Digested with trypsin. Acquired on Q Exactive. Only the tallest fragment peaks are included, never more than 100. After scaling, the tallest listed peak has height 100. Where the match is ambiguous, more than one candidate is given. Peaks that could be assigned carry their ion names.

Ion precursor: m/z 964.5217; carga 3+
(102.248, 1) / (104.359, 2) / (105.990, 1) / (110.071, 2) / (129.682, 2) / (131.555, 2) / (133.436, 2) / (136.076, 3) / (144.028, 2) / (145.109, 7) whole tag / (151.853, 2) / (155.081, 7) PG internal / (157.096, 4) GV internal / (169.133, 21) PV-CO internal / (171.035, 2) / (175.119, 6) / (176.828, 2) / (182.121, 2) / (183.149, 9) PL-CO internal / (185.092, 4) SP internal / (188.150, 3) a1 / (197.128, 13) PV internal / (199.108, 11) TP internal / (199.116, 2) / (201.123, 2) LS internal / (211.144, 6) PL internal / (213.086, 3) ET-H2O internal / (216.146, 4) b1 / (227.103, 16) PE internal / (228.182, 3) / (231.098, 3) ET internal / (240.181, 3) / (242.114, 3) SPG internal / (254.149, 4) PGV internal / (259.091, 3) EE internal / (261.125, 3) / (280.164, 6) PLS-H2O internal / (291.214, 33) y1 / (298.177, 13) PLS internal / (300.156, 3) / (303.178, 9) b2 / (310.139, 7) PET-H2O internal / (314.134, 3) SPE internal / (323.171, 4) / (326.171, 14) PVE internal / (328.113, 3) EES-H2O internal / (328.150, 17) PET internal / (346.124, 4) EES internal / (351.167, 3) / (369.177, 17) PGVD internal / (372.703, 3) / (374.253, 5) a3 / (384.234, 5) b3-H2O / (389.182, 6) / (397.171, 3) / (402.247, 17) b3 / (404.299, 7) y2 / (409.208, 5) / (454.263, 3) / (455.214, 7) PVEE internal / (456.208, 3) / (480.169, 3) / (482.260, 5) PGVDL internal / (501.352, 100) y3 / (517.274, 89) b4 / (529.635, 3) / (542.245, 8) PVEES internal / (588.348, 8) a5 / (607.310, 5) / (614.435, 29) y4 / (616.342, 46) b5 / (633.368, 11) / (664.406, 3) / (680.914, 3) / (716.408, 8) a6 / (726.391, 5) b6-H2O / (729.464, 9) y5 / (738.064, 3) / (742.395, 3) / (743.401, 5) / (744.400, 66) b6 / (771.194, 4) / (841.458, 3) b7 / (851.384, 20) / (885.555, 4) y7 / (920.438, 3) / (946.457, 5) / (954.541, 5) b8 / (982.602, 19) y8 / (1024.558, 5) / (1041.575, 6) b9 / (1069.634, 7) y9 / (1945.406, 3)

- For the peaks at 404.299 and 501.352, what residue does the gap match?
  The interval measures 97.053 and matches proline (P), residue mass 97.053.

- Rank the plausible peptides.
  [+144.1021]-ASVDVQPLSPETPVEESPGVDLPLK[+144.1021]
Estimated confidence: confident
Lower-ranked matches: -